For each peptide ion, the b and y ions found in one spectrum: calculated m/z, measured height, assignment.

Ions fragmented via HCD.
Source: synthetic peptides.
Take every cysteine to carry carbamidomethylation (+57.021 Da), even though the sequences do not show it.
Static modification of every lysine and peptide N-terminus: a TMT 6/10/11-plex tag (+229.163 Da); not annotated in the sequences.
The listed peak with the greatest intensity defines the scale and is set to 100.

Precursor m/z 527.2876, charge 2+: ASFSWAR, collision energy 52
	m/z 175.119 (100) (y1)
	m/z 246.156 (16) (y2)
	m/z 301.207 (48) (b1)
	m/z 388.239 (82) (b2)
	m/z 432.235 (5) (y3)
	m/z 519.267 (5) (y4)
	m/z 535.308 (46) (b3)
	m/z 622.340 (30) (b4)
	m/z 666.336 (2) (y5)
	m/z 753.368 (3) (y6)

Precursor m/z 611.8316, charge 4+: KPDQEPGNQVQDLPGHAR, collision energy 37
	m/z 175.119 (15) (y1)
	m/z 192.111 (3) (y3++)
	m/z 246.156 (3) (y2)
	m/z 269.148 (12) (y5++)
	m/z 294.218 (4) (b1++)
	m/z 325.690 (2) (y6++)
	m/z 383.215 (3) (y3)
	m/z 400.258 (33) (b3++)
	m/z 440.236 (12) (y4)
	m/z 447.233 (1) (y8++)
	m/z 464.287 (17) (b4++)
	m/z 528.808 (100) (b5++)
	m/z 537.289 (80) (y5)
	m/z 577.335 (6) (b6++)
	m/z 587.428 (13) (b1)
	m/z 605.845 (32) (b7++)
	m/z 650.373 (33) (y6)
	m/z 662.867 (53) (b8++)
	m/z 726.896 (51) (b9++)
	m/z 765.400 (27) (y7)
	m/z 776.430 (8) (b10++)
	m/z 799.508 (9) (b3)
	m/z 840.459 (4) (b11++)
	m/z 893.459 (41) (y8)
	m/z 897.973 (9) (b12++)
	m/z 927.566 (3) (b4)
	m/z 992.527 (8) (y9)
	m/z 1056.609 (12) (b5)
	m/z 1324.726 (1) (b8)

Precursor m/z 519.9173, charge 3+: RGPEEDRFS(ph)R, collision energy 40
	m/z 175.119 (92) (y1)
	m/z 193.639 (13) (b1++)
	m/z 335.198 (37) (b4++)
	m/z 386.271 (20) (b1)
	m/z 399.719 (21) (b5++)
	m/z 457.232 (100) (b6++)
	m/z 535.283 (27) (b7++)
	m/z 608.817 (17) (b8++)
	m/z 669.388 (25) (b4)
	m/z 798.431 (29) (b5)
	m/z 913.458 (21) (b6)

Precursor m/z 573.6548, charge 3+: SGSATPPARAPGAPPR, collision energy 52
	m/z 175.119 (62) (y1)
	m/z 272.172 (17) (y2)
	m/z 297.672 (5) (y6++)
	m/z 317.202 (22) (b1)
	m/z 369.224 (41) (y3)
	m/z 374.224 (23) (b2)
	m/z 411.241 (1) (y8++)
	m/z 440.262 (10) (y4)
	m/z 461.256 (100) (b3)
	m/z 495.286 (4) (y10++)
	m/z 497.283 (21) (y5)
	m/z 527.796 (20) (b9++)
	m/z 532.293 (100) (b4)
	m/z 543.812 (9) (y11++)
	m/z 563.314 (4) (b10++)
	m/z 594.336 (56) (y6)
	m/z 633.341 (74) (b5)
	m/z 640.351 (16) (b12++)
	m/z 665.373 (26) (y7)
	m/z 673.370 (21) (y14++)
	m/z 675.870 (4) (b13++)
	m/z 898.483 (2) (b8)

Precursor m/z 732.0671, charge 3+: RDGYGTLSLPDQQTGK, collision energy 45
	m/z 251.153 (10) (b2++)
	m/z 376.276 (97) (y1)
	m/z 386.271 (20) (b1)
	m/z 389.706 (8) (b5++)
	m/z 433.297 (100) (y2)
	m/z 440.230 (34) (b6++)
	m/z 496.772 (23) (b7++)
	m/z 501.298 (12) (b2)
	m/z 534.345 (75) (y3)
	m/z 540.288 (27) (b8++)
	m/z 558.320 (4) (b3)
	m/z 662.403 (29) (y4)
	m/z 778.405 (13) (b5)
	m/z 790.462 (19) (y5)
	m/z 879.452 (22) (b6)
	m/z 905.489 (16) (y6)
	m/z 992.536 (13) (b7)
	m/z 1002.542 (15) (y7)
	m/z 1079.568 (22) (b8)
	m/z 1289.705 (5) (b10)
	m/z 1404.732 (7) (b11)

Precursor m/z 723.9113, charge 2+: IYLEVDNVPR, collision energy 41
	m/z 175.119 (69) (y1)
	m/z 272.172 (41) (y2)
	m/z 343.254 (85) (b1)
	m/z 371.240 (9) (y3)
	m/z 485.283 (100) (y4)
	m/z 506.318 (41) (b2)
	m/z 600.310 (5) (y5)
	m/z 619.402 (43) (b3)
	m/z 699.378 (18) (y6)
	m/z 748.444 (47) (b4)
	m/z 828.421 (9) (y7)
	m/z 847.513 (9) (b5)
	m/z 941.505 (10) (y8)
	m/z 962.540 (39) (b6)
	m/z 1076.583 (19) (b7)
	m/z 1104.568 (24) (y9)

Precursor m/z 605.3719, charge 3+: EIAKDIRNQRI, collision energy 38
	m/z 288.203 (1) (y2)
	m/z 343.706 (49) (y5++)
	m/z 359.213 (7) (b1)
	m/z 400.248 (100) (y6++)
	m/z 416.262 (1) (y3)
	m/z 450.800 (1) (b4++)
	m/z 457.762 (1) (y7++)
	m/z 472.297 (3) (b2)
	m/z 508.313 (33) (b5++)
	m/z 530.305 (5) (y4)
	m/z 543.334 (2) (b3)
	m/z 564.855 (2) (b6++)
	m/z 642.906 (2) (b7++)
	m/z 671.909 (3) (y9++)
	m/z 686.406 (4) (y5)
	m/z 699.927 (2) (b8++)
	m/z 728.451 (5) (y10++)
	m/z 763.956 (9) (b9++)
	m/z 799.490 (7) (y6)
	m/z 900.592 (2) (b4)
	m/z 1015.619 (27) (b5)

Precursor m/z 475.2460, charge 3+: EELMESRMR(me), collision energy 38
	m/z 189.135 (46) (y1)
	m/z 238.642 (2) (y3++)
	m/z 282.158 (100) (y4++)
	m/z 320.175 (15) (y2)
	m/z 346.679 (2) (y5++)
	m/z 359.213 (21) (b1)
	m/z 412.199 (4) (y6++)
	m/z 468.741 (19) (y7++)
	m/z 488.255 (79) (b2)
	m/z 533.263 (15) (y8++)
	m/z 552.781 (10) (b7++)
	m/z 563.308 (5) (y4)
	m/z 601.339 (56) (b3)
	m/z 618.302 (5) (b8++)
	m/z 692.351 (3) (y5)
	m/z 732.380 (19) (b4)
	m/z 823.391 (2) (y6)
	m/z 861.423 (12) (b5)
	m/z 948.455 (1) (b6)
	m/z 1065.518 (1) (y8)